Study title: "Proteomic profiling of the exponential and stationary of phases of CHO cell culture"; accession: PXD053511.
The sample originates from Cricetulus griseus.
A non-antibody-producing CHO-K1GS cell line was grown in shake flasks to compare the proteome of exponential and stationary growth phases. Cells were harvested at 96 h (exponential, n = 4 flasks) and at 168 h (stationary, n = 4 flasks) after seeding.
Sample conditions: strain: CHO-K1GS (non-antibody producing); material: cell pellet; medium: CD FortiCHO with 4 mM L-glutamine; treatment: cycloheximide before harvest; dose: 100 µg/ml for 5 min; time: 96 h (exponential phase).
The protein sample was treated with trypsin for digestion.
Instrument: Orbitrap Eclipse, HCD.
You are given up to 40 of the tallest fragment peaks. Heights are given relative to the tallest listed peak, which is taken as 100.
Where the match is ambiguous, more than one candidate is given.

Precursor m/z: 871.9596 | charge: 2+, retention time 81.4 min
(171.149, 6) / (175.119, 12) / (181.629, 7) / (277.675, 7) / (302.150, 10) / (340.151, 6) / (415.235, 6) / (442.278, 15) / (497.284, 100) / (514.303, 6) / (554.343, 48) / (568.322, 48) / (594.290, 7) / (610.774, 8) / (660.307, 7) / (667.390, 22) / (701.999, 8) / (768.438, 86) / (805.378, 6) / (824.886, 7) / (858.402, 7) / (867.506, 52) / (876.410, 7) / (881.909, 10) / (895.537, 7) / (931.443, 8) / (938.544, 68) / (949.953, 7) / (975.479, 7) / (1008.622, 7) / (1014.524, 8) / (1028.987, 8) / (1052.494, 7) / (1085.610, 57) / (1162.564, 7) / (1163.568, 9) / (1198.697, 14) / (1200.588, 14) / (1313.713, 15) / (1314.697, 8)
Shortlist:
1. SSGPTS(+27.99)LFAVTVAPPGAR (85%)
Elemental formula: C77H123N21O25
Calculated monoisotopic mass: 1741.8999 Da
Precursor error: +2.7 ppm
Explained intensity: 67%
Species: Cricetulus griseus
Measured neutral mass: 1741.905 Da
Residues whose order the peaks leave open: S1-T5, P14-A17
Fragment ions: 175.119 (y1), 497.284 (y5), 568.322 (y6), 667.390 (y7), 768.438 (y8), 805.378 (b8), 858.402 (b9-H2O), 867.506 (y9), 876.410 (b9), 938.544 (y10), 975.479 (b10), 1085.610 (y11), 1198.697 (y12), 1313.713 (y13)